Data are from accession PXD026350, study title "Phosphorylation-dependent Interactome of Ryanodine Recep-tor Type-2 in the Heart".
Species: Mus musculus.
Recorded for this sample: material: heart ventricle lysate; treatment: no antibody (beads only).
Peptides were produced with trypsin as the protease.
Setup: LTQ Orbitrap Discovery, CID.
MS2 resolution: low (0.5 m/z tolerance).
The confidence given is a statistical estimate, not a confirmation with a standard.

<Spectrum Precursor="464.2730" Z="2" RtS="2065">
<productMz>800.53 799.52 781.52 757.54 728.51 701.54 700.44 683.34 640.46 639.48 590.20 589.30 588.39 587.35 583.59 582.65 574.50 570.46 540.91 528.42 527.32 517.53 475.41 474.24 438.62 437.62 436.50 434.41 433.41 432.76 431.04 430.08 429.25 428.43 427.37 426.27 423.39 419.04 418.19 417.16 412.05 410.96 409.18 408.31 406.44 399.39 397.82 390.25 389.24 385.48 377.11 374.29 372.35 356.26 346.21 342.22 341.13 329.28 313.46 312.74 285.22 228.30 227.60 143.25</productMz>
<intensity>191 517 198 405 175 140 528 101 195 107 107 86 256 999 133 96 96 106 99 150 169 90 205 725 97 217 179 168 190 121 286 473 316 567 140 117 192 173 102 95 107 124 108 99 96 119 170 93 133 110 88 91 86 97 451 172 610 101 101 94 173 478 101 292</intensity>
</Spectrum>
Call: (+57.02)-IGLIQGNR
Certainty: 80%
Peak labels: 346.21 = y3, 474.24 = y4, 587.35 = y5, 700.44 = y6, 757.54 = y7, 228.30 = b2, 341.13 = b3, 639.48 = b6, 475.41 = y4 isotope, 588.39 = y5 isotope, 701.54 = y6 isotope